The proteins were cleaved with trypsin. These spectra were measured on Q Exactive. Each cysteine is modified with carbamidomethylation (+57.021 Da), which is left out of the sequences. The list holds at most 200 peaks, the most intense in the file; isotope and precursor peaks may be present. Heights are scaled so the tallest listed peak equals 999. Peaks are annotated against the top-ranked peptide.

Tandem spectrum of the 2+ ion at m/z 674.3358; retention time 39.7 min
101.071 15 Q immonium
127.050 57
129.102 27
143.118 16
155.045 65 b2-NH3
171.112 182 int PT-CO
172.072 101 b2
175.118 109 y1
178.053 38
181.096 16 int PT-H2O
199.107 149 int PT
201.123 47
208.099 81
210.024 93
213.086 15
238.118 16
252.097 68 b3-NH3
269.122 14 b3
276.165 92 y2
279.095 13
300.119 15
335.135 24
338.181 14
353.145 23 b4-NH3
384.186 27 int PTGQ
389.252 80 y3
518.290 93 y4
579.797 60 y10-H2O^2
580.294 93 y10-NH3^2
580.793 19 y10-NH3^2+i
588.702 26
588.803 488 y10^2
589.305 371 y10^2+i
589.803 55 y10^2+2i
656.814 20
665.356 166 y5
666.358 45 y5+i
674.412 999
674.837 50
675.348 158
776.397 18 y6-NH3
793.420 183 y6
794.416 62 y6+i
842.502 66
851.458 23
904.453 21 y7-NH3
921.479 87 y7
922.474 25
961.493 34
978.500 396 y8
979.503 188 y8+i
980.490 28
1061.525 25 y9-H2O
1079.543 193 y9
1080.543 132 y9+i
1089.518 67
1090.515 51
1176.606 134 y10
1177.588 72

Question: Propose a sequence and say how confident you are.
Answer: GNPTGQQFEITR 99%

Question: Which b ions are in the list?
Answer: b2 and b3.

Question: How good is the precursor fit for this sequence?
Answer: The error is -0.6 ppm, given a calculated m/z of 674.3362.

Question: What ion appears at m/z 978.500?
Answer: The peak at m/z 978.500 is the ion y8, which here means the last 8 residues (GQQFEITR), charge 1+.